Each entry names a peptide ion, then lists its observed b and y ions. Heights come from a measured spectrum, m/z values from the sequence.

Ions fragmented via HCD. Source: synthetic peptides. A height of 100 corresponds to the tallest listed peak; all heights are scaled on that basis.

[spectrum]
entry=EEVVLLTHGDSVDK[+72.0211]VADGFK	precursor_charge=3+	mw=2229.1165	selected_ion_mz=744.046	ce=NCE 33
147.113|28 = y1
259.092|100 = b2
294.181|15 = y2
351.203|87 = y3
358.161|32 = b3
418.729|7 = y7++
457.229|7 = b4
466.230|39 = y4
476.243|3 = y8++
537.267|79 = y5
570.313|1 = b5
636.335|49 = y6
723.847|95 = y13++
774.370|56 = y14++
830.912|43 = y15++
836.451|43 = y7
887.455|77 = y16++
936.989|46 = y17++
951.478|64 = y8
978.525|1 = b9
986.523|24 = y18++
1050.547|12 = y9
1093.552|3 = b10
1137.579|26 = y10
1180.584|2 = b11
1252.606|19 = y11
1309.627|96 = y12
1394.680|11 = b13
1446.686|26 = y13
1547.734|16 = y14
1660.818|3 = y15

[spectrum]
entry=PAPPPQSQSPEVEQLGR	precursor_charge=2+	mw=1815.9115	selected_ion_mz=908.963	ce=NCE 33
169.097|8 = b2
175.119|11 = y1
232.140|2 = y2
266.150|2 = b3
363.203|2 = b4
473.283|3 = y4
602.326|2 = y5
679.339|1 = y12++
701.394|2 = y6
727.865|19 = y13++
776.392|86 = y14++
824.918|100 = y15++
927.489|10 = y8
1014.521|9 = y9
1142.580|5 = y10
1229.612|13 = y11
1357.671|3 = y12
1454.723|23 = y13
1551.776|15 = y14
1648.829|1 = y15

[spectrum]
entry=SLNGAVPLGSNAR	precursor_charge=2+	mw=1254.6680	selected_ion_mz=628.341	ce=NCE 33
175.119|12 = y1
201.123|6 = b2
246.156|1 = y2
315.166|2 = b3
357.698|4 = y7++
372.188|3 = b4
443.225|4 = b5
504.252|5 = y5
617.337|2 = y6
714.389|100 = y7
813.458|17 = y8
884.495|5 = y9
941.516|11 = y10
1010.527|8 = b11
1055.559|11 = y11

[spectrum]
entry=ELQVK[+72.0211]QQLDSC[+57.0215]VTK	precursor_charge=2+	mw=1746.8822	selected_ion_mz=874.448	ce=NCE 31
147.113|43 = y1
243.134|35 = b2
248.160|54 = y2
347.229|17 = y3
371.193|100 = b3
411.705|5 = y7++
470.261|15 = b4
639.822|1 = y10++
670.377|10 = b5
709.319|3 = y6
750.872|2 = b12++
798.436|2 = b6
809.927|6 = y13++
822.403|4 = y7
926.494|1 = b7
950.461|4 = y8

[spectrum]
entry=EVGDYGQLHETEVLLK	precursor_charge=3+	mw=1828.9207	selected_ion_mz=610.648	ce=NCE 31
147.113|83 = y1
229.118|31 = b2
260.197|54 = y2
286.140|4 = b3
301.200|1 = y5++
373.281|17 = y3
472.349|15 = y4
484.774|25 = y8++
541.316|12 = y9++
564.230|2 = b5
601.392|5 = y5
605.346|5 = y10++
615.275|5 = b11++
633.856|90 = y11++
679.797|1 = b12++
702.440|12 = y6
715.388|76 = y12++
772.901|10 = y13++
785.873|1 = b14++
801.412|100 = y14++
831.482|32 = y7
968.541|43 = y8
999.453|2 = b9
1081.625|16 = y9
1229.543|12 = b11
1266.705|1 = y11
1570.738|1 = b14

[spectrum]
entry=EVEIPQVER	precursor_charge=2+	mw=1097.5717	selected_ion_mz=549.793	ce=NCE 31
175.119|25 = y1
229.118|19 = b2
304.162|2 = y2
314.674|17 = y5++
358.161|19 = b3
403.230|4 = y3
568.298|1 = b5
628.341|100 = y5
696.356|1 = b6
741.425|15 = y6
870.468|28 = y7
969.536|1 = y8

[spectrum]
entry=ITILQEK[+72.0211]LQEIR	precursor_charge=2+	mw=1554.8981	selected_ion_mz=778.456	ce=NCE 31
175.119|64 = y1
215.139|67 = b2
288.203|53 = y2
328.223|10 = b3
417.246|16 = y3
441.307|3 = b4
545.304|40 = y4
558.306|12 = y8++
614.848|12 = y9++
634.858|15 = b10++
658.388|52 = y5
671.390|9 = y10++
698.408|9 = b6
721.914|4 = y11++
858.504|57 = y6
987.547|57 = y7
1115.605|100 = y8
1228.690|59 = y9
1341.774|28 = y10
1442.821|13 = y11

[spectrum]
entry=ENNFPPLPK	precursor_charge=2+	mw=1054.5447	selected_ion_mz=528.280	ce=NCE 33
147.113|18 = y1
244.093|13 = b2
244.166|49 = y2
357.250|3 = y3
358.136|5 = b3
454.302|13 = y4
505.204|2 = b4
551.355|100 = y5
698.424|9 = y6
812.466|8 = y7